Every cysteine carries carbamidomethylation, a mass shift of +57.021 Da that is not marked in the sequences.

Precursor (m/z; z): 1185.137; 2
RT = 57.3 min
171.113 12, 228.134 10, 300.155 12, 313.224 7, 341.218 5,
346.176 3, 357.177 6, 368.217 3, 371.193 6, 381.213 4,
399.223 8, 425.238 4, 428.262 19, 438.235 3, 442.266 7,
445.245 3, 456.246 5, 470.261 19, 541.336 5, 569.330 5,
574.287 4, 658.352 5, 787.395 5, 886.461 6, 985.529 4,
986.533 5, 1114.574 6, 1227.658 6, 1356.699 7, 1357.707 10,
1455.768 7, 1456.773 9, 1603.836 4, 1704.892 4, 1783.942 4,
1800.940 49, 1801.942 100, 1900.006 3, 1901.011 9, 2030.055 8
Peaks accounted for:
m/z 428.262: y_4
m/z 658.352: y_6 +TE
m/z 787.395: y_7 +E
m/z 886.461: y_8 +V
m/z 985.529: y_9 +V
m/z 1114.574: y_10 +E
m/z 1227.658: y_11 +L
m/z 1356.699: y_12 +E
m/z 1455.768: y_13 +V
m/z 1800.940: y_16 +PTF
m/z 1900.006: y_17 +V
m/z 171.113: b_2 +AV
m/z 228.134: b_3 +G
m/z 341.218: b_4 +I
m/z 470.261: b_5 +E
m/z 569.330: b_6 +V
m/z 313.224: a_4
m/z 442.266: a_5
m/z 541.336: a_6
m/z 300.155: int. GIE
m/z 346.176: int. PTF
m/z 399.223: int. VGIE
m/z 445.245: int. VPTF
m/z 574.287: int. PTFVE
m/z 986.533: y_9 M+1
m/z 1357.707: y_12 M+1
m/z 1456.773: y_13 M+1
m/z 1801.942: y_16 M+1
Suggested sequence: AVGIEVPTFVELEVVETEPGVR (confidence 0.99)
Modifications: none; Molecular formula: C107H173N25O35; Bond coverage: 14 of 21; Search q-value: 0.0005; Protein match: Elongation factor P (efp, B5Y8M4); Taxon: Coprothermobacter proteolyticus; Precursor neutral mass: 2368.259 Da; Order not fixed by the main ion series: A1-V2, P7-F9, T17-E18, P19-R22

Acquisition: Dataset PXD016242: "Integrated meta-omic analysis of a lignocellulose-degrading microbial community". Sample details: organism: SEM1b microbial consortium (Ruminiclostridium thermocellum, Coprothermobacter proteolyticus, Methanothermobacter thermautotrophicus and others); material: cells from culture; medium: spruce cellulose medium; time: 13 h. Digested with trypsin. Measured on Q Exactive (HCD).